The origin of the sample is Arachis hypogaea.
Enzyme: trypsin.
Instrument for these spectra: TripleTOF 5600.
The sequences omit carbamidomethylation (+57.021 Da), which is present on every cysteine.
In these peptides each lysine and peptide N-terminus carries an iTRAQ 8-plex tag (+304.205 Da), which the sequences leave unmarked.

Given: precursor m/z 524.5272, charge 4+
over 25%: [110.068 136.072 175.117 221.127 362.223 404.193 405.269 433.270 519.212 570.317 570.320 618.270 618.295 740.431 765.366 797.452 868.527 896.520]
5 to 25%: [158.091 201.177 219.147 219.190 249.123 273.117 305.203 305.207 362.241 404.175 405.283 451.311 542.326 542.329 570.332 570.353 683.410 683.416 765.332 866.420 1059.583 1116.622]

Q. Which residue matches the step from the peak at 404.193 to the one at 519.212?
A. That is a gap of 115.019, so it matches aspartate (D) (residue mass 115.027).

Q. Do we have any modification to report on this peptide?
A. None to report.

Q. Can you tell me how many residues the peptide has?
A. It has 17 residues.

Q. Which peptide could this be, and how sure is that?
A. GAHLGGVYGLTFVDNDR
Estimated confidence: confident

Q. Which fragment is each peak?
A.
* 175.117 = y1+
* 404.193 = y3+
* 519.212 = y4+
* 618.295 = y5+
* 765.366 = y6+
* 362.241 = b1+
* 433.270 = b2+
* 570.332 = b3+
* 683.416 = b4+
* 740.431 = b5+
* 797.452 = b6+
* 896.520 = b7+
* 1059.583 = b8+
* 1116.622 = b9+
* 158.091 = y1-NH3+
* 273.117 = y2-NH3+
* 405.283 = a2+
* 542.329 = a3+
* 868.527 = a7+
* 221.127 = internal TF-CO
* 249.123 = internal TF

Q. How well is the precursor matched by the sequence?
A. The error is -0.2 ppm relative to the theoretical m/z of 524.5273.

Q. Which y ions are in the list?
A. y1, y3, y4, y5 and y6.